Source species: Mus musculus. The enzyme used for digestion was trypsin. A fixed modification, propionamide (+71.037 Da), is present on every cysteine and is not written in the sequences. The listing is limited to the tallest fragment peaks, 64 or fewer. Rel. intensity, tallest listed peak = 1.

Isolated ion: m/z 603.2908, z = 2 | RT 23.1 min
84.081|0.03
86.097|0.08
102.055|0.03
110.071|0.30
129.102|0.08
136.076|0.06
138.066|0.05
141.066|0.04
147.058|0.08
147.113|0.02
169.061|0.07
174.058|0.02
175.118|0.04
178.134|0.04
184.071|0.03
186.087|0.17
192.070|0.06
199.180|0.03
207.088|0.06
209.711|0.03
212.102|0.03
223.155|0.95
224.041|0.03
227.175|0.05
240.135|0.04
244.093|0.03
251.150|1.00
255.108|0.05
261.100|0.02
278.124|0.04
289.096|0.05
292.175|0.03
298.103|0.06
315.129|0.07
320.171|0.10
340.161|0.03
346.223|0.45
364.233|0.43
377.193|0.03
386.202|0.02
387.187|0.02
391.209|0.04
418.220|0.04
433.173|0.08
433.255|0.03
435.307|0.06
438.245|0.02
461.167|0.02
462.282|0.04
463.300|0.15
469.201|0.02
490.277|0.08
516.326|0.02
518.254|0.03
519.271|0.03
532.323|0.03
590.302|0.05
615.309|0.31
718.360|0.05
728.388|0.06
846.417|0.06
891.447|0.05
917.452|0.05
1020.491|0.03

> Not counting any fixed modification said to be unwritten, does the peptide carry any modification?
No, none.

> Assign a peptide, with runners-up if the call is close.
ANEYLPNQEK
Confidence: 99%
Not ruled out: none in contention

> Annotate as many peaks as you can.
84.081 Imm-K-NH3, 86.097 Imm-L/I, 102.055 Imm-E, 129.102 y1-H2O, 136.076 Imm-Y, 147.113 y1, 169.061 b2-NH3, 186.087 b2, 298.103 b3-NH3, 315.129 b3, 386.202 y3-H2O, 387.187 y3-NH3, 461.167 b4-NH3, 518.254 y4, 615.309 y5, 728.388 y6, 891.447 y7, 1020.491 y8
Probably co-isolated: GGCAQQATGWR/2 at m/z 603.28, with 175.118 y1, 289.096 b3, 418.220 y3, 590.302 y5, 718.360 y6, 846.417 y7, 917.452 y8